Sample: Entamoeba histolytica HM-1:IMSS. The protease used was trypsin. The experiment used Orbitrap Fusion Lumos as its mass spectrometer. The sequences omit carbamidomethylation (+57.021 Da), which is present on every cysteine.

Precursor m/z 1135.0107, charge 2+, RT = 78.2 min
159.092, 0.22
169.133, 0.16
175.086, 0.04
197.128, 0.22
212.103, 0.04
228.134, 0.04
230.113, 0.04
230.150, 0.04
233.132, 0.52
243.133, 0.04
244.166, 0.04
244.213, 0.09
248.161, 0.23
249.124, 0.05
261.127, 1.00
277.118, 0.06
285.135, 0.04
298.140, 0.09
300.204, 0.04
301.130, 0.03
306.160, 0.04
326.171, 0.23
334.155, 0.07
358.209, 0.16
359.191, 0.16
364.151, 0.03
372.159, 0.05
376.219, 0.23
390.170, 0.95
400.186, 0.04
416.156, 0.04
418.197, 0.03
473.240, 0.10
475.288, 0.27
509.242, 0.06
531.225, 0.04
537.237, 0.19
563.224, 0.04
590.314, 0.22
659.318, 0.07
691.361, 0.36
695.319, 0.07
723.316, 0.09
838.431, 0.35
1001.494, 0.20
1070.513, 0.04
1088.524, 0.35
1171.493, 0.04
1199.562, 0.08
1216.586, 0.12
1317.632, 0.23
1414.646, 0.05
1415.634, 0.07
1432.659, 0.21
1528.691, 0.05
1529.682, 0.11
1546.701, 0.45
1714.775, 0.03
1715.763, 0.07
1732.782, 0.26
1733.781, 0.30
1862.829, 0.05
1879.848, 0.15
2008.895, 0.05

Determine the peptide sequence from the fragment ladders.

The precursor ion at m/z 1135.0107 carries charge 2+, so its neutral mass is 2268.007 Da.

y series, C-terminal end first, starting from the mass of water plus a proton (19.018):
y2 248.161: +229.143 = tentatively K + T, order unknown
y3 376.219: +128.058 = Q
y4 475.288: +99.069 = V
y5 590.314: +115.026 = D
y6 691.361: +101.047 = T
y7 838.431: +147.070 = F
y8 1001.494: +163.063 = Y
y9 1088.524: +87.030 = S
y10 1216.586: +128.062 = Q
y11 1317.632: +101.046 = T
y12 1432.659: +115.027 = D
y13 1546.701: +114.042 = N
y14 1732.782: +186.081 = W
y15 1879.848: +147.066 = F
y16 2008.895: +129.047 = E
Last y -> MH+ (whole peptide): 260.12 = tentatively L/I + M(+15.99), or P + Y, order unknown

b series, read from the N-terminus, starting from a proton (1.007):
b2 261.127: +260.120 = tentatively L/I + M(+15.99), or P + Y, order unknown
b3 390.170: +129.043 = E
b4 537.237: +147.067 = F
b5 723.316: +186.079 = W

Partial sequence: (260.120 Da)EFWNDTQSYFTDVQ(229.143 Da).

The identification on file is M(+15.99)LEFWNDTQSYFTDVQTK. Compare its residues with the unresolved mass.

260.120: M(+15.99)L, 260.119 by calculation
229.143: TK, 229.143 by calculation
Its calculated mass is 2268.005 Da, and the precursor gives 2268.007.

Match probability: 0.99
Annotated peaks: 159.092 immonium W, 197.128 b2-CH4SO, 212.103 internal TQ-H2O, 228.134 internal VQ, 230.113 internal TQ, 230.150 y2-H2O, 233.132 a2, 243.133 internal LE, 248.161 y2, 249.124 internal FT, 261.127 b2, 277.118 internal EF, 301.130 internal WN, 306.160 internal FW-CO, 326.171 b3-CH4SO, 334.155 internal FW, 358.209 y3-H2O, 359.191 y3-NH3, 364.151 internal FTD, 372.159 b3-H2O, 376.219 y3, 390.170 b3, 416.156 internal WND, 473.240 b4-CH4SO, 475.288 y4, 509.242 a4, 537.237 b4, 563.224 internal FWND, 590.314 y5, 659.318 y11(2+), 691.361 y6, 695.319 a5, 723.316 b5, 838.431 y7, 1001.494 y8, 1070.513 y9-H2O, 1088.524 y9, 1199.562 y10-NH3, 1216.586 y10, 1317.632 y11, 1414.646 y12-H2O, 1415.634 y12-NH3, 1432.659 y12, 1528.691 y13-H2O, 1529.682 y13-NH3, 1546.701 y13, 1714.775 y14-H2O, 1715.763 y14-NH3, 1732.782 y14, 1733.781 y14+i, 1862.829 y15-NH3, 1879.848 y15, 2008.895 y16